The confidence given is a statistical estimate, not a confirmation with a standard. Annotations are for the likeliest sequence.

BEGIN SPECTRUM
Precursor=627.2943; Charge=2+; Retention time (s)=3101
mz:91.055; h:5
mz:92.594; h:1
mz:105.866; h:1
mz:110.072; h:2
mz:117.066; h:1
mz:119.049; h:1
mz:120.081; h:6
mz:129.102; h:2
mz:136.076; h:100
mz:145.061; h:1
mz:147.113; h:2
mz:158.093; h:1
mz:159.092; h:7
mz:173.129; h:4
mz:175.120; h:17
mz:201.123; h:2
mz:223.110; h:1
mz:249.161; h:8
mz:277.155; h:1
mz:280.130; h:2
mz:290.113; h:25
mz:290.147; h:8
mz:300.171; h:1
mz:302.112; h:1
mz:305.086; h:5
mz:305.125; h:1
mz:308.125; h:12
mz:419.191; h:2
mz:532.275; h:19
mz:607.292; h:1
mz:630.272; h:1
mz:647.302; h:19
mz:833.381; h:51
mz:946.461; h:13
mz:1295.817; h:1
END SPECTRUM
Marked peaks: y1 +R 175.120 | y2 +D 290.147 | y3 +E 419.191 | y4 +L 532.275 | y5 +D 647.302 | y6 +W 833.381 | y7 +L 946.461 | b2 +GS 145.061 | b3 +Y 308.125 | b5 +LW 607.292 | y1-NH3 158.093 | y5-NH3 630.272 | b3-H2O 290.113 | a2 117.066 | a3 280.130 | internal YL-CO 249.161 | internal YL 277.155 | internal LW 300.171 | internal WD 302.112 | Imm-Y 136.076 | Imm-W 159.092
Peptide candidates:
- GSYLWDLEDR, firm
PTMs: none
Formula: C56H80N14O19
Mass error: +1.3 ppm
Species: Sordaria macrospora
Observed mass: 1252.574 Da

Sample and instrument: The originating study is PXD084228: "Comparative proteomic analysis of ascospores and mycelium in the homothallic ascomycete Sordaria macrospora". Species sampled: Sordaria macrospora. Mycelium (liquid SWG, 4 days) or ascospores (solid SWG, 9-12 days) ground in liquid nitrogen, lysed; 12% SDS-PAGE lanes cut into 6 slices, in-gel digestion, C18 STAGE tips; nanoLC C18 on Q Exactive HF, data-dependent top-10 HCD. Conditions of this sample: genotype: wild type; medium: SWG medium. The sample was digested using trypsin. Note that the data were acquired on Q Exactive HF with HCD fragmentation.